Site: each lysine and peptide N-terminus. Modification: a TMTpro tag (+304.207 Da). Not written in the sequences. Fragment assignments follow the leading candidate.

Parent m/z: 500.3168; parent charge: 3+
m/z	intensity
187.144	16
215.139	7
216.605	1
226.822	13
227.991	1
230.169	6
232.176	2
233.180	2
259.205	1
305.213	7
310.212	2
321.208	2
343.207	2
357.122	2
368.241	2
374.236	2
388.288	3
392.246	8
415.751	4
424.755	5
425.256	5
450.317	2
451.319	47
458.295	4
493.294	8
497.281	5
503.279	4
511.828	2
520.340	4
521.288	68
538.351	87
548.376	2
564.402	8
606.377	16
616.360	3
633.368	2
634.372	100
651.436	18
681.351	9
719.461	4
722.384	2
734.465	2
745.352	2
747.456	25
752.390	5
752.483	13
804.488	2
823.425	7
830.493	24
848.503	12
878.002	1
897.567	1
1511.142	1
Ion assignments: 634.372 -> b3, 538.351 -> y2, 521.288 -> b2, 451.319 -> y1, 747.456 -> b4, 830.493 -> b5-H2O, 651.436 -> y3, 606.377 -> a3, 187.144 -> internal IT-CO, 752.483 -> y4, 848.503 -> b5, 493.294 -> a2, 392.246 -> b1, 305.213 -> whole tag, 215.139 -> internal IT, 520.340 -> y2-H2O, 503.279 -> b2-H2O, 719.461 -> a4, 616.360 -> b3-H2O, 734.465 -> y4-H2O
Top hit: SELITLSK (99%)
Elemental formula: C55[13C]14H121N11[15N]4O20
Monoisotopic mass: 1497.9263 Da
Precursor mass error: +1.5 ppm
Explained intensity: 81%
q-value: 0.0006
Protein: 1,4-dihydroxy-2-naphthoate octaprenyltransferase (menA, Q6MQB8)
Location: 2-9
Stretches of unproven order: none

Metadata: This sample is of Bdellovibrio bacteriovorus HD100 origin. Sample details: strain: HD100 and K-12 MG1655; material: cell pellet; genotype: wild type; medium: Ca/HEPES buffer. Proteins were proteolysed with trypsin. Which instrument? Orbitrap Fusion Lumos.